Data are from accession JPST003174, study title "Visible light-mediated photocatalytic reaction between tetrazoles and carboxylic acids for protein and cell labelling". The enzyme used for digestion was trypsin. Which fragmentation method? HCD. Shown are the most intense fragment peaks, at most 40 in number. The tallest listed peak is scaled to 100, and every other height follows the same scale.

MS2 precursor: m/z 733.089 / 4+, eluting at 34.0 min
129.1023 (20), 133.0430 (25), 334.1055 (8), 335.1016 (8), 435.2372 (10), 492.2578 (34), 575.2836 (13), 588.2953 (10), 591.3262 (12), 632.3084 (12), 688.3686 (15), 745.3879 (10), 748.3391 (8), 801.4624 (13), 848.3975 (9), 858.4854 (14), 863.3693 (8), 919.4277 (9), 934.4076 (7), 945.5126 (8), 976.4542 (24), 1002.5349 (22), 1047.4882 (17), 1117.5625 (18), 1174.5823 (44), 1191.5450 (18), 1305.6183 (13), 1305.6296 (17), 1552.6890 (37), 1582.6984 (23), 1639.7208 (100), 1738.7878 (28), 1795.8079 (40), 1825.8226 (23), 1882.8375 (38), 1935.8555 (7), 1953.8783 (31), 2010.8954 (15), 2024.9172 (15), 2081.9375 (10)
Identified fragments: 1639.72: y15, 1174.58: y11, 1795.81: y17, 1882.84: y18, 1552.69: y14, 492.26: y3, 1953.88: y19, 1738.79: y16, 133.04: immonium C(cam), 976.45: b9, 1002.53: y9, 129.10: y1-H2O, 1117.56: y10, 1191.55: b12, 1305.63: y12, 1047.49: b10, 688.37: b6, 2010.90: y20, 858.49: y7, 801.46: y6, 575.28: b5, 591.33: y4, 2081.94: y21, 919.43: b8, 848.40: b7, 334.11: DAM[+15.9949] internal, 335.10: SSC[+57.0215] internal, 1935.86: y19-H2O
Sequence: IKDAM[+15.9949]IC[+57.0215]AGASGVSSC[+57.0215]MGDSGGPLVC[+57.0215]K[+57.0215]K, 70%